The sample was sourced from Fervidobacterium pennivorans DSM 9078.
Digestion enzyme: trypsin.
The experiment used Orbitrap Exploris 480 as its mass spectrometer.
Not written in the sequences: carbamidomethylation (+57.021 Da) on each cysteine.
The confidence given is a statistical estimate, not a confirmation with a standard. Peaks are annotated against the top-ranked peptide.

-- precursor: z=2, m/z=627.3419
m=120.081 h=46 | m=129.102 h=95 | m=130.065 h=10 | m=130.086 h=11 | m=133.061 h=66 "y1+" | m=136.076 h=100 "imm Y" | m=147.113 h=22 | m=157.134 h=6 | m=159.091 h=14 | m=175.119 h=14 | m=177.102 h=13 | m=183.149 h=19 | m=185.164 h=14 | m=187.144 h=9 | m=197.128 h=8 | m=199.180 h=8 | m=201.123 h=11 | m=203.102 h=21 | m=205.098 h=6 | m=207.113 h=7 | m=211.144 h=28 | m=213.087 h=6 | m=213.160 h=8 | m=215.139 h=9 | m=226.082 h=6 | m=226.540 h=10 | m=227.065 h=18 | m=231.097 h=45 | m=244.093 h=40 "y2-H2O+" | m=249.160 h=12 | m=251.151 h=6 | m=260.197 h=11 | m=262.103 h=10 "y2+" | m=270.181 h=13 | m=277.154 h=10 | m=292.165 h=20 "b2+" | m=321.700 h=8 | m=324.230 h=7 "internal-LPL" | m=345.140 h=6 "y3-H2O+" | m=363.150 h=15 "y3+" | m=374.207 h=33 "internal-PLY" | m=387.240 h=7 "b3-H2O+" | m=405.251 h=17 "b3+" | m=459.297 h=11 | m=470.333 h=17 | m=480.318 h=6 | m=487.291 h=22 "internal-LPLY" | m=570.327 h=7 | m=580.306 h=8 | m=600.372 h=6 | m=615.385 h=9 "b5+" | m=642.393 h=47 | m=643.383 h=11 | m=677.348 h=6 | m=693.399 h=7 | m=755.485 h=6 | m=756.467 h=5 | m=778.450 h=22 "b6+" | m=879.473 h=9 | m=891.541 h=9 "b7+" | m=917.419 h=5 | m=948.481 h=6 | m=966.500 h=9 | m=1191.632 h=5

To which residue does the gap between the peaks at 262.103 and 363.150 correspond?
The spacing of 101.047 matches threonine (T), whose residue mass is 101.048.

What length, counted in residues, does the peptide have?
The peptide is 10 residues long.

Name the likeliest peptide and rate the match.
YKLPLYITEN
Certainty: 99%

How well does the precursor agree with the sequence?
That is an error of -0.9 ppm, since the calculated m/z is 627.3424.